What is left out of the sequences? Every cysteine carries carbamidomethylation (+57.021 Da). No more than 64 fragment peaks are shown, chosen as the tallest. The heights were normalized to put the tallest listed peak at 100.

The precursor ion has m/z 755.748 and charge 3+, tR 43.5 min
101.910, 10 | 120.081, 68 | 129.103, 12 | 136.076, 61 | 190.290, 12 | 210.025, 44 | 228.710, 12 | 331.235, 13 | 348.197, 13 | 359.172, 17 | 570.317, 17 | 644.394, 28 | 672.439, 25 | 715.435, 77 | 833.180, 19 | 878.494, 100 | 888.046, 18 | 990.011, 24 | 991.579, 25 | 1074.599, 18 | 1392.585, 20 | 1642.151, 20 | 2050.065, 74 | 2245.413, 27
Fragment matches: 331.24 = y3 +LAK | 644.39 = y6 +IEA | 715.44 = y7 +A | 878.49 = y8 +Y | 991.58 = y9 +L | 359.17 = b3 +NPF | 129.10 = y1-H2O | 120.08 = Imm-F | 136.08 = Imm-Y
Peptide call: NPFNPVKGGYSLLYAIEALAK
ID confidence: probable
Modified residues: none | Molecular formula: C107H165N25O29 | Theoretical neutral mass: 2264.2205 Da | Backbone bonds with an ion: 6 of 20 | Protein: CBS domain containing protein (ACA1_382260, L8GVX6) | Residues: 170-190 | Protein's organism: Acanthamoeba castellanii

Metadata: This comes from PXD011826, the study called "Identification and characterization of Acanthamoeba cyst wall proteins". Taxonomy: Acanthamoeba castellanii str. Neff. The sample: strain: Neff; material: purified mature cyst walls. The protein sample was treated with trypsin for digestion.